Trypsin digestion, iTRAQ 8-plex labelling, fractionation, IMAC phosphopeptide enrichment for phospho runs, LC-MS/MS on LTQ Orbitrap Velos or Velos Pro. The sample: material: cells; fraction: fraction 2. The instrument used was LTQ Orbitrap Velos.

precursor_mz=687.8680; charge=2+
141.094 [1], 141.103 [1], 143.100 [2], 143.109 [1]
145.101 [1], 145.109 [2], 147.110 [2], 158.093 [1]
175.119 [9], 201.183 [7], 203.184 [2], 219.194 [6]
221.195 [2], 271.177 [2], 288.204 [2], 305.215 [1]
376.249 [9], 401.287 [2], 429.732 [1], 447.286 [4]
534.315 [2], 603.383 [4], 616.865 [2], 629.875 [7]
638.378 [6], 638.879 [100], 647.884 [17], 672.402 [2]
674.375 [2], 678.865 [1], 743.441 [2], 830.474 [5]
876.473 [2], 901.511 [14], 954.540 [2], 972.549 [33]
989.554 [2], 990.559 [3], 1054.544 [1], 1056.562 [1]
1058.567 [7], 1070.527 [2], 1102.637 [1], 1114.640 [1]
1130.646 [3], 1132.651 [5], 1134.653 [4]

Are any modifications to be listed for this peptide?
Yep: an iTRAQ 8-plex tag on the N-terminus and phosphorylation on S5.

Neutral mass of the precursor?
1373.721 Da, found by subtracting 1.00728 from the m/z and multiplying the difference by 2.

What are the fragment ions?
158.093 = y1-NH3 | 175.119 = y1 | 271.177 = y2-NH3 | 288.204 = y2 | 305.215 = intact tag | 376.249 = b1 | 401.287 = y3 | 447.286 = b2 | 534.315 = b3 | 603.383 = y5 | 638.879 = p-H3PO4++ | 672.402 = y6-H3PO4 | 674.375 = b5-H3PO4 | 678.865 = p-H2O++ | 743.441 = y7-H3PO4 | 830.474 = y8-H3PO4 | 876.473 = b7-H3PO4 | 901.511 = y9-H3PO4 | 989.554 = b8-H3PO4 | 1102.637 = b9-H3PO4

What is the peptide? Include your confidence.
(itraq8)-AASAS(ph)TTLLR
How sure: 0.95

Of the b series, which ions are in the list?
b1, b2 and b3.